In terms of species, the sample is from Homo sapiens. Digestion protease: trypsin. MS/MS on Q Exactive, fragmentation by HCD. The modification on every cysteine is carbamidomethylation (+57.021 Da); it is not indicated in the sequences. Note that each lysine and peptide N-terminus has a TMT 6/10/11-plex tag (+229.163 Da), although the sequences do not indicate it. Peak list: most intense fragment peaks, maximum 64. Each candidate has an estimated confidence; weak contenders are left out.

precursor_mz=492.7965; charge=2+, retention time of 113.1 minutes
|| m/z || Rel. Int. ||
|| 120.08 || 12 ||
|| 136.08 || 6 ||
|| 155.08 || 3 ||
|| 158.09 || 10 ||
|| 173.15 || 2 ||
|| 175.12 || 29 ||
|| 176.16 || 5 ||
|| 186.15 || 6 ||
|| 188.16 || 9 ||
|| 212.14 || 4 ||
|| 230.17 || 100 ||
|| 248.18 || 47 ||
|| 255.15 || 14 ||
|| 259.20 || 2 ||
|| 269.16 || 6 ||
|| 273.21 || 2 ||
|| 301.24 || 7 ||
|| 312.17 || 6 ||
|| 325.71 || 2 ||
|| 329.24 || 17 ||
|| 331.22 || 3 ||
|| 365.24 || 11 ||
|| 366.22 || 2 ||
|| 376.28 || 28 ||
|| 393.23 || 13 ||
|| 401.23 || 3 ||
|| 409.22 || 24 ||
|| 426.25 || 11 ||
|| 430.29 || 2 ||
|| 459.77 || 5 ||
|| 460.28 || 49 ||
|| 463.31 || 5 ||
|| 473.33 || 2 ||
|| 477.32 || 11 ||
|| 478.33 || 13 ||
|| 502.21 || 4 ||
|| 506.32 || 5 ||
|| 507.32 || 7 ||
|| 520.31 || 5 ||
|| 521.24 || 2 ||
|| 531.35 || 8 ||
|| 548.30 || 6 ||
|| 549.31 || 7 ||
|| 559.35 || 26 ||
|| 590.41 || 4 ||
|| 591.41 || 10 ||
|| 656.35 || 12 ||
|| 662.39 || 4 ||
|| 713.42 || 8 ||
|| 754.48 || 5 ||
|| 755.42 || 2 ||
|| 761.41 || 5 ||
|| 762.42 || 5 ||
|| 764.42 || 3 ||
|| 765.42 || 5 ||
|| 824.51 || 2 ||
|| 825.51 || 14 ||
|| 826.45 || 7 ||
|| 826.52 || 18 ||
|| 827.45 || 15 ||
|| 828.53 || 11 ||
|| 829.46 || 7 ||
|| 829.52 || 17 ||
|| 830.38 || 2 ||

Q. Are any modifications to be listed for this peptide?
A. Modifications to report: none.

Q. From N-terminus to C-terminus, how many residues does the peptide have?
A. The peptide is 7 residues long.

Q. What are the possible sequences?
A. VMVPGPR
Probability correct: 90%

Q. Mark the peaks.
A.
| m/z | ion |
|---|---|
| 175.12 | y1 |
| 426.25 | y4 |
| 656.35 | y6 |
| 329.24 | b1 |
| 460.28 | b2 |
| 559.35 | b3 |
| 713.42 | b5 |
| 158.09 | y1-NH3 |
| 255.15 | y2-NH3 |
| 312.17 | y3-NH3 |
| 409.22 | y4-NH3 |
| 301.24 | a1 |
| 531.35 | a3 |
| 230.17 | intact tag |

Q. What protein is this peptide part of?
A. Epiplakin (EPPK1, P58107), residues 1194 to 1200.

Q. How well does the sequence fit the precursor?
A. Referenced to the computed m/z of 492.7967, the error is -0.5 ppm.

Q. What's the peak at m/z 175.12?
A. The ion y1 gives the peak at m/z 175.12; it corresponds to the last residue (R), charge 1+.